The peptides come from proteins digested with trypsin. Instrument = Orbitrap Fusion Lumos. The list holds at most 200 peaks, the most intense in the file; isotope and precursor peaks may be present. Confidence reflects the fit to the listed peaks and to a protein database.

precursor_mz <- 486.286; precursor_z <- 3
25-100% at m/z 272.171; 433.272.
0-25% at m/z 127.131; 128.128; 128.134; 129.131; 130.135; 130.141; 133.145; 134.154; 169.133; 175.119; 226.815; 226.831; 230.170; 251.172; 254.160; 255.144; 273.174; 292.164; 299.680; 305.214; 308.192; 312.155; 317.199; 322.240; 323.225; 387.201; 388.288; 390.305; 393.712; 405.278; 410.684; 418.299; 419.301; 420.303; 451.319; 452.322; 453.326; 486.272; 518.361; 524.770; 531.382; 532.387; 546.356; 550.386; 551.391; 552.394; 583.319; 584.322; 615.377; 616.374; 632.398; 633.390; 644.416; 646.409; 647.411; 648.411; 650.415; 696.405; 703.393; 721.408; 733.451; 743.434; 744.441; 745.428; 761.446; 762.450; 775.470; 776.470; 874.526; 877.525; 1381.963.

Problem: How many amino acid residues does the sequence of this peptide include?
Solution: 10 amino acid residues.

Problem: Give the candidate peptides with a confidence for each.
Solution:
1) [+304.2071]-QLSQLPVDPR (99%)

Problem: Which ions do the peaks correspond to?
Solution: 127.131 tag reporter, 128.128 tag reporter, 128.134 tag reporter, 129.131 tag reporter, 130.135 tag reporter, 130.141 tag reporter, 133.145 tag reporter, 134.154 tag reporter, 175.119 y1, 254.160 y2-H2O, 255.144 y2-NH3, 272.171 y2, 273.174 y2 13C, 292.164 y5^2, 305.214 whole tag, 312.155 int PVD, 387.201 y3, 405.278 a1, 433.272 b1, 518.361 a2, 546.356 b2, 583.319 y5, 584.322 y5 13C, 615.377 b3-H2O, 633.390 b3, 696.405 y6, 733.451 a4, 743.434 b4-H2O, 744.441 b4-H2O 13C, 761.446 b4, 762.450 b4 13C, 874.526 b5

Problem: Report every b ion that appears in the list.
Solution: b1, b2, b3, b4 and b5.

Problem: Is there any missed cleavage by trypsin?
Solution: Zero.

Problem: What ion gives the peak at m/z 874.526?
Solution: m/z 874.526 is identified as b5, representing the first 5 residues (QLSQL), charge 1+.